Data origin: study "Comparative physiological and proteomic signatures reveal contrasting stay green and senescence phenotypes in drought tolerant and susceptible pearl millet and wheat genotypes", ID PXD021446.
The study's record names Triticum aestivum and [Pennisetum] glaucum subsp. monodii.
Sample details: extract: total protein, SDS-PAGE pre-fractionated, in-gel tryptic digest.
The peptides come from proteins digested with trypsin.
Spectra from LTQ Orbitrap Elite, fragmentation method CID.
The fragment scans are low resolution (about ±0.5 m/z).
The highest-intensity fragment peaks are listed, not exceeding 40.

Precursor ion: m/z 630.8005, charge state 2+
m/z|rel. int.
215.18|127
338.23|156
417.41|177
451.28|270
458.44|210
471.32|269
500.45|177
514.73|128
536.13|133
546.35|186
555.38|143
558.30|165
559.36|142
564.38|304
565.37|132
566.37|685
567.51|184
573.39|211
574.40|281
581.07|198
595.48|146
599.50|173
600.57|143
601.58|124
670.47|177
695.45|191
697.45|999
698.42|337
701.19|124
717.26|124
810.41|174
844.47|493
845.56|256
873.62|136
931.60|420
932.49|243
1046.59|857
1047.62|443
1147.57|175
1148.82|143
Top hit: LTDSFMDLYR
Est. probability: 99%
Molecular formula: C56H85N13O18S
Theoretical neutral mass: 1259.5856 Da
Share of listed intensity explained: 70%
Backbone bonds with an ion: 8 of 9
Peak labels: 697.45 = y(5), 1046.59 = y(8), 566.37 = y(4), 844.47 = y(6), 1047.62 = y(8) 13C, 931.60 = y(7), 698.42 = y(5) 13C, 564.38 = b(5), 574.40 = y(9)^2, 451.28 = y(3), 845.56 = y(6) 13C, 932.49 = y(7) 13C, 695.45 = b(6), 546.35 = b(5)-18, 567.51 = y(4) 13C, 417.41 = b(4), 1147.57 = y(9), 810.41 = b(7), 338.23 = y(2), 565.37 = b(5) 13C, 215.18 = b(2)